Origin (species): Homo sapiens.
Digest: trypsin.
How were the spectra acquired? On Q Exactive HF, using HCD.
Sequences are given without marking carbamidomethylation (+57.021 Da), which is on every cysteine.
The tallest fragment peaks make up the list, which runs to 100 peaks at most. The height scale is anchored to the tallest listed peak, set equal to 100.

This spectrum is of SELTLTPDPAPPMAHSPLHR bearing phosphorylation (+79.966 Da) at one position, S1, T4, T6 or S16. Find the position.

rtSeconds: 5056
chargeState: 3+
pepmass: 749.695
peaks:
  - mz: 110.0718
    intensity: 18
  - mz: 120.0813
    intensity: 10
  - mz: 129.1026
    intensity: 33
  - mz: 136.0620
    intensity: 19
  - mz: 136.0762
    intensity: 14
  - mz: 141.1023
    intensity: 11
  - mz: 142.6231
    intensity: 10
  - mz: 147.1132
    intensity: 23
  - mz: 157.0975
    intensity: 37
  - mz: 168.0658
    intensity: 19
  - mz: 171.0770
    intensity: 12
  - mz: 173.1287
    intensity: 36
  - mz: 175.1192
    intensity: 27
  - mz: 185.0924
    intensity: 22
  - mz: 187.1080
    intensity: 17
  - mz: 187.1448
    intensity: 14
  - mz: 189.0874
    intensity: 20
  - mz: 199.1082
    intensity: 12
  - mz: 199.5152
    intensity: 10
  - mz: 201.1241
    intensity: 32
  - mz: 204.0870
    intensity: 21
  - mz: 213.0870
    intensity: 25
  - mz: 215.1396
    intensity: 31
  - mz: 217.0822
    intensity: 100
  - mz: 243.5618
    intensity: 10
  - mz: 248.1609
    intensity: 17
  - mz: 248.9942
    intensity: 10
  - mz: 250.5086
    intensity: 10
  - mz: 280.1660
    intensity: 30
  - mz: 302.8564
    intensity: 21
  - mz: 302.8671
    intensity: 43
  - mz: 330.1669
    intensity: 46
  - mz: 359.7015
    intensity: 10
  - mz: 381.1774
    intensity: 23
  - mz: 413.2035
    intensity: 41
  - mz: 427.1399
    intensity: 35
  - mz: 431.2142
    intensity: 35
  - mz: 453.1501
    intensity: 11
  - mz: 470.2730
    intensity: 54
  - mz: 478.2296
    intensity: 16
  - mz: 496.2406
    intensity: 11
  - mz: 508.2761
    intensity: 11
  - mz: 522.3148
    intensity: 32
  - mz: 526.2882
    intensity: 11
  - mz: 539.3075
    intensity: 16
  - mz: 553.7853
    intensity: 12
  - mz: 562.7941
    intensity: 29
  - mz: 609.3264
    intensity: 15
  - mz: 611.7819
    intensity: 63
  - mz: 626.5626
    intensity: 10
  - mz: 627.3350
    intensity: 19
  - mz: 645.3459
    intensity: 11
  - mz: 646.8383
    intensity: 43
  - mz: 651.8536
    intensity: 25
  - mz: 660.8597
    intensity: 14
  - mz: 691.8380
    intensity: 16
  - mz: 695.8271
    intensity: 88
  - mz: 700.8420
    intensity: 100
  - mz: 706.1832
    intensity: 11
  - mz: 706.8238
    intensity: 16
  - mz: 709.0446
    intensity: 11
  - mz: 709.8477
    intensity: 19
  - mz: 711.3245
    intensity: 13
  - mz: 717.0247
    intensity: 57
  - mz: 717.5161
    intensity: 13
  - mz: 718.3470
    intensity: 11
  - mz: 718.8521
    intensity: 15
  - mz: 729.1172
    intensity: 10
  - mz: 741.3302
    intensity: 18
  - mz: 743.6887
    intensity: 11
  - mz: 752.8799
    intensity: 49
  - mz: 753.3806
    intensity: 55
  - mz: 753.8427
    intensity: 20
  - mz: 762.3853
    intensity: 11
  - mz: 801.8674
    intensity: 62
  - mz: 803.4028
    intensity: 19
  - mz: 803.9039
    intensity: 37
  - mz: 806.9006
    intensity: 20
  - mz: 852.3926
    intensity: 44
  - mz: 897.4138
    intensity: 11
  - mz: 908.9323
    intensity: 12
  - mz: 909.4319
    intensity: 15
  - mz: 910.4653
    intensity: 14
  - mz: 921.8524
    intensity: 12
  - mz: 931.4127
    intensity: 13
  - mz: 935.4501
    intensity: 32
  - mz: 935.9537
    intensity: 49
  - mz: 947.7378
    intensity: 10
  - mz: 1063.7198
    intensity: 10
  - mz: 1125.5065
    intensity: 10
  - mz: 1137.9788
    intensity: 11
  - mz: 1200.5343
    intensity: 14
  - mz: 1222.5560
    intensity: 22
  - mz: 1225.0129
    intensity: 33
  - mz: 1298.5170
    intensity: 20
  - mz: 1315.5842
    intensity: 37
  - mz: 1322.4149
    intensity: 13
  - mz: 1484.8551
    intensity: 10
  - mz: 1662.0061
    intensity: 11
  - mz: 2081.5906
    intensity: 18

The modification is assigned to S16: SELTLTPDPAPPMAHS[+79.9663]PLHR. The assignment to S16 agrees with y10++ at 611.7819, y12++ at 695.8271 and y14++ at 801.8674, while the assignment to T6 does not. Localization to S16 is in line with y10++ at 611.7819, y12++ at 695.8271 and y14++ at 801.8674; localization to T4 is not. The assignment to S16 agrees with b2 at 217.0822, y10++ at 611.7819 and y12++ at 695.8271, while the assignment to S1 does not.

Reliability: firm
Interpreted peaks:
mz,ion
175.1192,y1
522.3148,y4
897.4138,y7
1125.5065,y9
1222.5560,y10
611.7819,y10++
695.8271,y12++
801.8674,y14++
852.3926,y15++
908.9323,y16++
217.0822,b2
330.1669,b3
431.2142,b4
645.3459,b6
562.7941,y10-H3PO4++
646.8383,y12-H3PO4++
752.8799,y14-H3PO4++
803.4028,y15-H3PO4++
910.4653,y17-H3PO4++
413.2035,b4-H2O
526.2882,b5-H2O
627.3350,b6-H2O
189.0874,a2
743.6887,prec-H2O+++
381.1774,internal PDPA
478.2296,internal PDPAP
110.0718,imm(H)
753.3806,y14-H3PO4++ iso1
803.9039,y15-H3PO4++ iso1
909.4319,y16++ iso1